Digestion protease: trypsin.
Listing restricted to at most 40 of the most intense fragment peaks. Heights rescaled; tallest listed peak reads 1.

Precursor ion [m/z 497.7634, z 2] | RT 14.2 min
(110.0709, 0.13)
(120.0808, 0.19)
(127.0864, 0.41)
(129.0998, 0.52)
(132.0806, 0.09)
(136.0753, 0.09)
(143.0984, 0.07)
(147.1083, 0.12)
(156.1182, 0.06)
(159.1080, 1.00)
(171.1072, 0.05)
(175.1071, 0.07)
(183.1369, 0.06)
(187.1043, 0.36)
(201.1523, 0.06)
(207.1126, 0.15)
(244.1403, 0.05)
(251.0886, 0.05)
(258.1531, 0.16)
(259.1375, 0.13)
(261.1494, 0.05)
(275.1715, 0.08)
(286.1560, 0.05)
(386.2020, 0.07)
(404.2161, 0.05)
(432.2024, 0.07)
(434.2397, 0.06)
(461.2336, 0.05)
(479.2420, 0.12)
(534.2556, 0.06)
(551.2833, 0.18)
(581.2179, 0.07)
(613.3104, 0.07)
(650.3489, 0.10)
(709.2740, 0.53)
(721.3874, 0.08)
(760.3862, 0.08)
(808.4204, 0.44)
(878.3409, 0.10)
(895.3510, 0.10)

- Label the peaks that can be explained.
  {"y2 +QK": 275.1715, "y3 +E": 404.2161, "y4 +F": 551.2833, "y5 +V": 650.3489, "y6 +A": 721.3874, "y7 +S": 808.4204, "y3-H2O": 386.2020, "y4-NH3": 534.2556, "Imm-F": 120.0808}

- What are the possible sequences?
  {"SVSAVFEQK": "secure, 99%"}

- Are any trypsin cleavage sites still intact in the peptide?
  No site was missed.